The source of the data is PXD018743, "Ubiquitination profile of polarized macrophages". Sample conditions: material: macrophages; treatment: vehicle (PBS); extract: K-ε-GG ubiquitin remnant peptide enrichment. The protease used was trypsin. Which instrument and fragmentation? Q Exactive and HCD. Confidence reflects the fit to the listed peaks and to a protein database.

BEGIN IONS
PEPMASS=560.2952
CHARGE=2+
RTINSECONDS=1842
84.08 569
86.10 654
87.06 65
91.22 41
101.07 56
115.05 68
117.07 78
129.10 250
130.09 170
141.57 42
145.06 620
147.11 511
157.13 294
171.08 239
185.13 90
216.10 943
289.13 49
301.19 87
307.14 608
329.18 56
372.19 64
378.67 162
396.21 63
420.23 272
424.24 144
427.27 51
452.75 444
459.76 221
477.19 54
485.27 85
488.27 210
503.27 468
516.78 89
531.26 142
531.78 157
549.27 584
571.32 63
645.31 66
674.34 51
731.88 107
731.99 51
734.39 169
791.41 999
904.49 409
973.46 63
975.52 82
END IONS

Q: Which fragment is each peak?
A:
mz,ion
84.08,Imm-K-NH3
86.10,Imm-L/I
117.07,a2
129.10,y1-H2O
130.09,y1-NH3
145.06,b2
147.11,y1
157.13,internal AL-CO
185.13,internal AL
216.10,b3
289.13,y2-H2O
301.19,a4
307.14,y2
329.18,b4
372.19,internal K(gg)E
396.21,y5^2
420.23,y3
427.27,internal ALK(gg)
452.75,y6^2
485.27,internal LK(gg)E
488.27,y7^2
516.78,y8^2
531.26,y4-H2O
549.27,y4
571.32,b5
791.41,y5
904.49,y6
975.52,y7

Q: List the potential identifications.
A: SGALK(gg)ELC(cam)K (confidence 99%)

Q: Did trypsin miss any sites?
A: Missed sites: 0.

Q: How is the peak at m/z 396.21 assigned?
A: The signal at m/z 396.21 corresponds to y5^2, namely the last 5 residues (KELCK), charge 2+.

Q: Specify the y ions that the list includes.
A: y1, y2, y3, y4, y5, y6, y7 and y8.

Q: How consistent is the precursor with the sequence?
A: Compared with the calculated m/z (560.2950), the error amounts to +0.4 ppm.